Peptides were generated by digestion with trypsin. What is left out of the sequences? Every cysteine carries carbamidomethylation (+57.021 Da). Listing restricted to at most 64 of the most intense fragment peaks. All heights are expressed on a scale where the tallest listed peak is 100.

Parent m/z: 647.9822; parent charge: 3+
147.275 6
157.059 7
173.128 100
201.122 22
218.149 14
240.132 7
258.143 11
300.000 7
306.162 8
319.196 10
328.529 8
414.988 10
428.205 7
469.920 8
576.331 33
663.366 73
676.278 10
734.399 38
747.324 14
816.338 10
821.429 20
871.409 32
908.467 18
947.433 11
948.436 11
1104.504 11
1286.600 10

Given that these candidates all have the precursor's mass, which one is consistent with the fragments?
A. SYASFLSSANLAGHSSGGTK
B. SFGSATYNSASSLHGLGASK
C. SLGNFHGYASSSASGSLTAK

Choose C, SLGNFHGYASSSASGSLTAK. Matched b and y fragment ions: 0 for A, 0 for B and 12 for C.

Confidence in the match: 99%
Labelled peaks: 173.13 is a2; 201.12 is b2; 218.15 is y2; 240.13 is b3-H2O; 258.14 is b3; 319.20 is y3; 576.33 is y6; 663.37 is y7; 734.40 is y8; 747.32 is b16-NH3++; 821.43 is y9; 871.41 is y18++; 908.47 is y10; 947.43 is b9; 948.44 is b9 isotope; 1286.60 is y14